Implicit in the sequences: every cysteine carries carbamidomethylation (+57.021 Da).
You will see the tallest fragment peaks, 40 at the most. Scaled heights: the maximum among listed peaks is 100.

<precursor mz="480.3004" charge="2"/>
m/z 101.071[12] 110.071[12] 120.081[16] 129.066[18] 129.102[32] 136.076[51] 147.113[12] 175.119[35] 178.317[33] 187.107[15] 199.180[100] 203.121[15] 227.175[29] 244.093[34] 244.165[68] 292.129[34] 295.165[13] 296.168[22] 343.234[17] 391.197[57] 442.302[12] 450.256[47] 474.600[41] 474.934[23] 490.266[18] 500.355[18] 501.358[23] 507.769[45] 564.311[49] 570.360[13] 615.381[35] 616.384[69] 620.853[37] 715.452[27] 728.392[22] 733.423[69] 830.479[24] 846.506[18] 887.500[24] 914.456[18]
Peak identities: y1 = 147.113, y2 = 244.165, y3 = 343.234, y4 = 442.302, y5 = 570.360, y6 = 733.423, y7 = 846.506, b2 = 227.175, y1-H2O = 129.102, a2 = 199.180, YQV internal = 391.197, YQVV internal = 490.266, imm Q = 101.071, imm Y = 136.076
Likeliest peptide: LLYQVVPK, 99%
PTMs: none
Calculated mass: 958.5852 Da
Share of listed intensity explained: 40%
Peptide ends: one end was not made by the enzyme

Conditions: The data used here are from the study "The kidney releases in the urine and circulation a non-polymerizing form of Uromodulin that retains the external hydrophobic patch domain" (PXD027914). Recorded for this sample: organism: Homo sapiens; method: Orbitrap Fusion Lumos, trypsin digest, EThcD. The protease here was trypsin. Fragment ions were generated by HCD.